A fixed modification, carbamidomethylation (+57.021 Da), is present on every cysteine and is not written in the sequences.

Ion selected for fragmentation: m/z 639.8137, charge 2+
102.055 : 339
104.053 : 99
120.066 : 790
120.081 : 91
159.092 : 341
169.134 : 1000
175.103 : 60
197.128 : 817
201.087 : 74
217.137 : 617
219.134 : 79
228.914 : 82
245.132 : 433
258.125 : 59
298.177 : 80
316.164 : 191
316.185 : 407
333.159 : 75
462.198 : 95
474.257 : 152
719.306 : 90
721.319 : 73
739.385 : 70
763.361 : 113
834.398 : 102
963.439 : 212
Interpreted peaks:
| m/z | ion |
|---|---|
| 120.066 | y1 |
| 219.134 | y2 |
| 316.185 | y3 |
| 245.132 | b2 |
| 763.361 | b7 |
| 834.398 | b8 |
| 963.439 | b9 |
| 102.055 | y1-H2O |
| 298.177 | y3-H2O |
| 217.137 | a2 |
| 169.134 | int PV-CO |
| 197.128 | int PV |
| 201.087 | int AE |
| 258.125 | int AW |
| 104.053 | immonium M |
| 120.081 | immonium F |
| 159.092 | immonium W |
Possible sequences:
1. MIAWFGGAEPVT (99%)
Modifications: none
Chemical formula: C60H87N13O16S
Theoretical neutral mass: 1277.6114 Da
Precursor mass error: +1.1 ppm
From protein: Soluble lytic murein transglycosylase SdpA (sdpA, A0A0H3C7P1)
Species: Caulobacter vibrioides
Peptide ends: one end was not made by the enzyme
Residues whose order the peaks leave open: M1-I2, A3-G7

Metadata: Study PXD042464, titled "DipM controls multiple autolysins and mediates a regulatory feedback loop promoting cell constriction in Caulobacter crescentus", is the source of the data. organism=Caulobacter vibrioides. Enzymatic digestion was performed using trypsin. Spectra were recorded on Q Exactive Plus using HCD fragmentation.